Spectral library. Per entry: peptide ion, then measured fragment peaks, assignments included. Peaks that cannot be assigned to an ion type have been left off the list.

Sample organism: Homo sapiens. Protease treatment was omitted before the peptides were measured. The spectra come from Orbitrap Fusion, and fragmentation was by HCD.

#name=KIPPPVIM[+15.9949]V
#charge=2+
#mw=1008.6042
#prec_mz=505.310
mz	RelativeIntensity	Annotation
84.081	48	immonium K-NH3
86.096	100	immonium L/I
118.086	24	y(1)
201.123	24	y(2)-CH4SO
224.176	10	b(2)-H2O
242.186	33	b(2)
265.122	41	y(2)
294.182	13	int. PPV
339.239	12	b(3)
378.206	15	y(3)
391.234	28	int. PPPV
407.266	13	int. PPVI
436.292	8	b(4)
446.771	43	b(8)++
496.304	9	precursor-H2O++
554.303	7	int. PPVIM[+15.9949]
574.328	9	y(5)
607.381	12	y(6)-CH4SO
632.414	27	b(6)
651.354	16	int. PPPVIM[+15.9949]
671.380	37	y(6)
704.434	18	y(7)-CH4SO
745.497	35	b(7)
768.432	79	y(7)
892.534	11	b(8)
Estimated confidence: confident

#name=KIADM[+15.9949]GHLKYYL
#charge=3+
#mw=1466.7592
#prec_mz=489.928
mz	RelativeIntensity	Annotation
110.071	24	immonium H
132.102	25	y(1)
136.076	100	immonium Y
224.176	5	b(2)-H2O
225.160	5	b(2)-NH3
242.187	9	b(2)
295.166	17	y(2)
385.188	4	b(7)++
410.224	6	y(6)-NH3++
428.251	8	b(4)
484.254	27	precursor-NH3+++
520.766	5	y(8)++
521.269	6	y(8)++ isotope
581.799	5	y(10)-CH4SO++
586.325	7	y(4)
613.799	8	y(10)++
614.299	21	b(6)-H2O
668.841	4	b(11)++
699.410	6	y(5)
705.369	5	b(7)-CH4SO
769.368	7	b(7)
818.452	5	b(8)-CH4SO
882.451	6	b(8)
Estimated confidence: confident

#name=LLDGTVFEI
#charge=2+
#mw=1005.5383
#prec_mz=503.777
mz	RelativeIntensity	Annotation
84.044	12	immonium E-H2O
86.096	100	immonium L/I
102.055	18	immonium E
120.081	48	immonium F
132.102	54	y(1)
199.181	14	a(2)
219.149	3	int. VF-CO
227.176	8	b(2)
243.134	24	y(2)-H2O
247.144	3	int. VF
249.124	7	int. FE-CO
256.093	14	int. DGT-H2O
261.145	7	y(2)
274.104	7	int. DGT
277.119	15	int. FE
342.203	3	b(3)
373.173	3	int. DGTV
376.188	2	int. VFE
387.188	2	int. LDGT
390.203	4	y(3)-H2O
408.214	7	y(3)
482.262	4	b(5)-H2O
500.273	5	b(5)
581.331	9	b(6)-H2O
599.341	12	b(6)
728.398	7	b(7)-H2O
746.409	9	b(7)
762.369	6	y(7)-H2O
857.441	11	b(8)-H2O
875.452	28	b(8)
Estimated confidence: confident

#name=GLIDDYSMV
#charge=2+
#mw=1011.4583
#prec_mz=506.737
mz	RelativeIntensity	Annotation
86.096	100	immonium L/I
88.039	6	immonium D
104.053	47	immonium M
118.086	58	y(1)
136.076	28	immonium Y
143.118	40	a(2)
171.113	14	b(2)
191.084	4	int. SM-CO
201.123	5	int. ID-CO
219.080	11	int. SM
229.118	6	int. ID
249.127	12	y(2)
251.103	8	int. YS
284.197	7	b(3)
336.159	4	y(3)
344.145	8	int. IDD
348.120	4	int. DYS-H2O
366.130	4	int. DYS
399.224	5	b(4)
481.157	4	int. DDYS
514.252	4	b(5)
677.315	5	b(6)
729.277	5	y(6)
746.336	9	b(7)-H2O
764.347	16	b(7)
824.350	5	y(7)-H2O
842.359	7	y(7)
877.375	9	b(8)-H2O
895.387	19	b(8)
Estimated confidence: confident

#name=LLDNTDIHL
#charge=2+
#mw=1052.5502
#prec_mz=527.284
mz	RelativeIntensity	Annotation
86.096	100	immonium L/I
110.071	34	immonium H
132.102	5	y(1)
199.181	48	a(2)
201.124	2	int. LD-CO
216.098	2	int. NT
227.176	21	b(2)
229.119	2	int. LD
230.077	5	int. DN
251.151	11	y(2)-H2O
269.161	34	y(2)
313.115	3	int. DNT-H2O
331.126	3	int. DNT
342.203	4	b(3)
382.245	9	y(3)
446.153	6	int. DNTD
461.734	2	b(8)++
470.741	4	y(8)++
497.272	4	y(4)
518.277	7	precursor-H2O++
518.773	7	precursor-NH3++
598.322	5	y(5)
672.320	3	b(6)
694.353	2	y(6)-H2O
712.363	9	y(6)
809.380	6	y(7)-H2O
810.368	5	y(7)-NH3
827.390	60	y(7)
923.454	2	y(8)-NH3
940.474	11	y(8)
Estimated confidence: confident